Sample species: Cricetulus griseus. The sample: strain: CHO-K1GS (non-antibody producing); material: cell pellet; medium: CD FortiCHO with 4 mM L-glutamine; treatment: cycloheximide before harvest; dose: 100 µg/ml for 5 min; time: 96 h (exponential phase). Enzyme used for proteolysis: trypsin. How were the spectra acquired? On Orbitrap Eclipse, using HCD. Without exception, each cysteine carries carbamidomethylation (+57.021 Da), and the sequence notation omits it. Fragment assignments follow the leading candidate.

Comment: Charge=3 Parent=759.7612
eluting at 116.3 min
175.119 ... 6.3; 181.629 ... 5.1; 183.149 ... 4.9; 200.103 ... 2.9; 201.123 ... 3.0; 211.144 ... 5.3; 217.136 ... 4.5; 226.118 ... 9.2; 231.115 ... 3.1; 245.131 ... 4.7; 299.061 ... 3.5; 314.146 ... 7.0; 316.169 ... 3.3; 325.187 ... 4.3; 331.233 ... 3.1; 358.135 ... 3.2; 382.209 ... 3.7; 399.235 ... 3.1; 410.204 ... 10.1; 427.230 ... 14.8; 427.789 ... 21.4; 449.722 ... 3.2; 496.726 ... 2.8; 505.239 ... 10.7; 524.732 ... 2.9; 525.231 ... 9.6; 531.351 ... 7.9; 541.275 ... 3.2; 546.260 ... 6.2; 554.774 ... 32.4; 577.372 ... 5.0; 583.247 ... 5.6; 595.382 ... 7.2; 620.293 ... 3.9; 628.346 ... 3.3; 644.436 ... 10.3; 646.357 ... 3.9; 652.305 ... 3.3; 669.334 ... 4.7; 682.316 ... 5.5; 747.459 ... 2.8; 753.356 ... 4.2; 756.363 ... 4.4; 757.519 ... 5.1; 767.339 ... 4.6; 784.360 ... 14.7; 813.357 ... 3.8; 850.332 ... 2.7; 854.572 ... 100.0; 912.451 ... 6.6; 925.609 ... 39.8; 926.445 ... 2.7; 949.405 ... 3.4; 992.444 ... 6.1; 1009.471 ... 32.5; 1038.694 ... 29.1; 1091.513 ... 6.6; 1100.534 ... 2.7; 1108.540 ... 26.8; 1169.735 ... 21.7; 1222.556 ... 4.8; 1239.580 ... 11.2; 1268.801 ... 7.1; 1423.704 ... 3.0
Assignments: 183.149 -> internal PL-CO, 200.103 -> b3, 201.123 -> internal IS, 211.144 -> internal PL, 217.136 -> internal ML-CO, 226.118 -> internal PQ, 231.115 -> internal VM, 245.131 -> internal ML, 314.146 -> b4, 316.169 -> internal MLA, 325.187 -> internal PQV, 331.233 -> y3, 358.135 -> internal NQD, 399.235 -> a5, 410.204 -> b5-NH3, 427.230 -> b5, 427.789 -> y8++, 531.351 -> y5, 541.275 -> b6, 595.382 -> internal PLISIA, 644.436 -> y6, 652.305 -> b7-NH3, 669.334 -> b7, 747.459 -> y14++, 756.363 -> a8, 757.519 -> y7, 767.339 -> b8-NH3, 784.360 -> b8, 854.572 -> y8, 925.609 -> y9, 992.444 -> b10-NH3, 1009.471 -> b10, 1038.694 -> y10, 1091.513 -> b11-NH3, 1108.540 -> b11, 1169.735 -> y11, 1222.556 -> b12-NH3, 1239.580 -> b12, 1268.801 -> y12, 1423.704 -> b14
Match: GAANINQDPQVMLAPLISIALK, very high
Mods: none
Theoretical neutral mass: 2276.2562 Da
Mass error: +2.4 ppm
Explained intensity: 77%
Neutral mass: 2276.262 Da
Order not shown by the fragments: G1-A3, P9-Q10, S18-I19, A20-K22